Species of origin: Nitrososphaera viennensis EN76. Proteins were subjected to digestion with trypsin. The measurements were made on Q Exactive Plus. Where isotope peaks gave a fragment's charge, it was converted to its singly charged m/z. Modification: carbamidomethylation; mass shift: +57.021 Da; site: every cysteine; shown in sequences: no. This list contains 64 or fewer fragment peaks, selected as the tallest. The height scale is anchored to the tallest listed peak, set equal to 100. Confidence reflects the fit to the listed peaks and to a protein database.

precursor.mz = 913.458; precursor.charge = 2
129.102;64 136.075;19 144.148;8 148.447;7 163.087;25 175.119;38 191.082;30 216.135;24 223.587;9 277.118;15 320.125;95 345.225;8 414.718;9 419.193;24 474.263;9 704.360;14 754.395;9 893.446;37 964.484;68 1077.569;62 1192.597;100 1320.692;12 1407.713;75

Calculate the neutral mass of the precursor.
1824.901 Da, i.e. (m/z − 1.00728) × 2.

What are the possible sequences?
[+43.0058]-FEVSKDLANAAYEAVR (strong, 90%)

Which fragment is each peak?
136.075  imm Y
163.087  a(1)+
175.119  y(1)+
191.082  b(1)+
216.135  int SK
320.125  b(2)+
345.225  y(3)+
419.193  b(3)+
474.263  y(4)+
704.360  y(13)++
893.446  y(8)+
964.484  y(9)+
1077.569  y(10)+
1192.597  y(11)+
1320.692  y(12)+
1407.713  y(13)+

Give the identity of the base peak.
The ion at m/z 1192.597 is y(11)+, corresponding to the last 11 residues (DLANAAYEAVR), charge 1+.

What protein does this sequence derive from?
Large ribosomal subunit protein eL8 (rpl7ae, A0A060HL12), residues 9 to 24.

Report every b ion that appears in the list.
b1, b2 and b3.